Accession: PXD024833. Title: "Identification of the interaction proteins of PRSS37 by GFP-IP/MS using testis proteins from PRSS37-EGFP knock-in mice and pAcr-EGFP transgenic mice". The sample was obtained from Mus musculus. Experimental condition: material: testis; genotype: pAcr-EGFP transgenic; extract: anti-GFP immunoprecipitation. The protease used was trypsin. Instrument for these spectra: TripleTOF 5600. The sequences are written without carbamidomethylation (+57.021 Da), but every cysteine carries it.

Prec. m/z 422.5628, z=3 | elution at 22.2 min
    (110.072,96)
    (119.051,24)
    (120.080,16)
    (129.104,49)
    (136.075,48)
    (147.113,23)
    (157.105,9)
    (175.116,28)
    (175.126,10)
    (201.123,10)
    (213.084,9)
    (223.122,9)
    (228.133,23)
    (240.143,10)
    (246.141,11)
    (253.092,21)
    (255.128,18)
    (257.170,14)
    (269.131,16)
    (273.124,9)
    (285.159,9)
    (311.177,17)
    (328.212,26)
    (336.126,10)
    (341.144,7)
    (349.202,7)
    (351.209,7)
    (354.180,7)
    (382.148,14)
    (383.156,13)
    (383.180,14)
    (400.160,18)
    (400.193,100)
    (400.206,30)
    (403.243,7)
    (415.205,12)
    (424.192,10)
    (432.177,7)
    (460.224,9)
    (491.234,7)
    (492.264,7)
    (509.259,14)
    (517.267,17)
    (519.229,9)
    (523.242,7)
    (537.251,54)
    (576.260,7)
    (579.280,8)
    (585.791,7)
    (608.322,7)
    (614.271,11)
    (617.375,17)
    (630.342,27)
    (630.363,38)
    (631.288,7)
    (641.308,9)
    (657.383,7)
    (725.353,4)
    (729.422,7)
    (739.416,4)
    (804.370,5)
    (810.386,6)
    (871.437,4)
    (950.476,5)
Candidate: RGADHVLNLDR
Estimated probability: 0.99
Next best: none found
Mods: none; Matched intensity: 37%; Bonds covered: 5 of 10; Protein: Testis-specific serine kinase substrate (Tsks, O54887); Organism: Mus musculus; Precursor neutral mass: 1264.667 Da
Peak labels: b4 at 400.193; H immonium at 110.072; b5 at 537.251; y5 at 630.363; y1 at 175.116; y4 at 517.267; b5²⁺ at 269.131; a5 at 509.259; a3 at 257.170; y2-NH3 at 273.124; y6 at 729.422